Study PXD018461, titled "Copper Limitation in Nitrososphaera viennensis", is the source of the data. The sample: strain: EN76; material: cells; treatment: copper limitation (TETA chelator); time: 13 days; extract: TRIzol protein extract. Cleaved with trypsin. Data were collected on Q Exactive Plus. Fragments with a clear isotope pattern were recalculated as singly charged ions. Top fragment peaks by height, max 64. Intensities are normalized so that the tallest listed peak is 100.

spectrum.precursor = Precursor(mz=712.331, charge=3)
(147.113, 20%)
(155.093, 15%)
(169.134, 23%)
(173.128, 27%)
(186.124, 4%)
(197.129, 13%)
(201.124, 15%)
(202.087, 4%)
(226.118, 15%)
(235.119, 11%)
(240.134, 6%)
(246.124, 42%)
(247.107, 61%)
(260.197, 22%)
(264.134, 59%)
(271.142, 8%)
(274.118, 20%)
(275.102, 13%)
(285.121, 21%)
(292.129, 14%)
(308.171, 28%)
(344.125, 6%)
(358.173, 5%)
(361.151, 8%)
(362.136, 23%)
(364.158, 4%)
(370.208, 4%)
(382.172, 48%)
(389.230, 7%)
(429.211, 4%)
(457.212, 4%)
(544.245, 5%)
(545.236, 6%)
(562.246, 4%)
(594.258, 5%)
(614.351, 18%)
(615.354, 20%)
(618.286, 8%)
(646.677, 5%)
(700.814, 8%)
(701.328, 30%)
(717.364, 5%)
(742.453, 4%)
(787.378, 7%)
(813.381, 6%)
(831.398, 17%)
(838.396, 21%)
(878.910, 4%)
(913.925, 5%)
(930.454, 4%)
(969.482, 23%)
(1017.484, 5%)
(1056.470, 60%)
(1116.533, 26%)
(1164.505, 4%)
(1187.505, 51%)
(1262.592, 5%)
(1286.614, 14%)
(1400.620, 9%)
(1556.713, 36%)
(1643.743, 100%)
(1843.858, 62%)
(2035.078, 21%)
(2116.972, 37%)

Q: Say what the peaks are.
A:
| m/z | ion |
|---|---|
| 1643.74 | y14+ |
| 1843.86 | y16+ |
| 1056.47 | y8+ |
| 264.13 | a2+ |
| 1187.51 | y9+ |
| 382.17 | y3+ |
| 1556.71 | y13+ |
| 173.13 | internal SL-CO |
| 362.14 | b3-NH3+ |
| 285.12 | y2+ |
| 838.40 | y6+ |
| 274.12 | b2-H2O+ |
| 831.40 | b8-H2O+ |
| 201.12 | internal SL |
| 292.13 | b2+ |
| 275.10 | b2-NH3+ |
| 235.12 | internal PH |
| 1400.62 | y11+ |
| 271.14 | internal GVN |
| 618.29 | b6-H2O+ |
| 700.81 | y11++ |
| 361.15 | b3-H2O+ |
| 545.24 | y4+ |
| 594.26 | y9++ |
| 358.17 | internal SGVN |
| 913.93 | y16-NH3++ |
| 370.21 | internal GVNV |
| 364.16 | y3-H2O+ |
| 878.91 | y15++ |
| 562.25 | b5-NH3+ |

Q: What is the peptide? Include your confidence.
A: QYSLSGVNVMSMHRYPHE (confidence 0.99)

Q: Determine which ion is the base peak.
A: For m/z 1643.743, the assignment is y14+: the last 14 residues (SGVNVMSMHRYPHE), charge 1+.

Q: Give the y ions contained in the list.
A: y2, y3, y4, y6, y8, y9, y11, y13, y14, y15 and y16.

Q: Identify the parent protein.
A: 2,3-bisphosphoglycerate-dependent phosphoglycerate mutase (gpmB, A0A060HNI8), residues 190 to 207.